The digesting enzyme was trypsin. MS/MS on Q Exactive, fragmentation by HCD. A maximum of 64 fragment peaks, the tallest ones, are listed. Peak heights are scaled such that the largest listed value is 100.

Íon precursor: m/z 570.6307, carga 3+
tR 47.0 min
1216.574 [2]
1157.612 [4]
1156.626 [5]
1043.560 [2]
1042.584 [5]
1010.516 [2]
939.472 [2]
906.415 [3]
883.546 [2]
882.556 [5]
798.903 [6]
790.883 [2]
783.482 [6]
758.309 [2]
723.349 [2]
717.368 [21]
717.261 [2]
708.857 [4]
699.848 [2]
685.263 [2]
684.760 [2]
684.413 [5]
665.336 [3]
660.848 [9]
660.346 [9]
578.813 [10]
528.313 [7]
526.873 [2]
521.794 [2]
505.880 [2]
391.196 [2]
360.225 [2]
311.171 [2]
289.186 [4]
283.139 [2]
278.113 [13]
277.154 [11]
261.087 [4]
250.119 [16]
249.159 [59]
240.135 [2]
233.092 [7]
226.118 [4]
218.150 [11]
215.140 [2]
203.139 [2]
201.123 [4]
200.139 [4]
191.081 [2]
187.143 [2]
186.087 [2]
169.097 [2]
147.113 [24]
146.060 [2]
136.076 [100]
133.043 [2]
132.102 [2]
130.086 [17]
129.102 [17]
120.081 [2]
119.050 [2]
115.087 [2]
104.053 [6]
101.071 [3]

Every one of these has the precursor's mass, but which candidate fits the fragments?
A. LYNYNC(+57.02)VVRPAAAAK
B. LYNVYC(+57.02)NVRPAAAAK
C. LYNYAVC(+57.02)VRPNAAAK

Final answer: A, LYNYNC(+57.02)VVRPAAAAK. Match counts for b and y ions: 17 for A, 12 for B and 11 for C.

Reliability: 99%
Peak assignments: 129.102 y1-H2O, 130.086 y1-NH3, 133.043 C(cam) immonium, 136.076 Y immonium, 147.113 y1, 169.097 int(PA), 200.139 y2-H2O, 201.123 y2-NH3, 218.150 y2, 240.135 int(PAA), 249.159 a2, 250.119 int(YN-CO), 277.154 b2, 278.113 int(YN), 289.186 y3, 311.171 int(PAAA), 360.225 y4, 391.196 b3, 521.794 y10++, 528.313 y6, 578.813 y11++, 660.346 y12++, 660.848 y12++ isotope, 684.413 y7, 708.857 y13-NH3++, 717.368 y13++, 783.482 y8, 798.903 y14++, 882.556 y9, 1042.584 y10, 1156.626 y11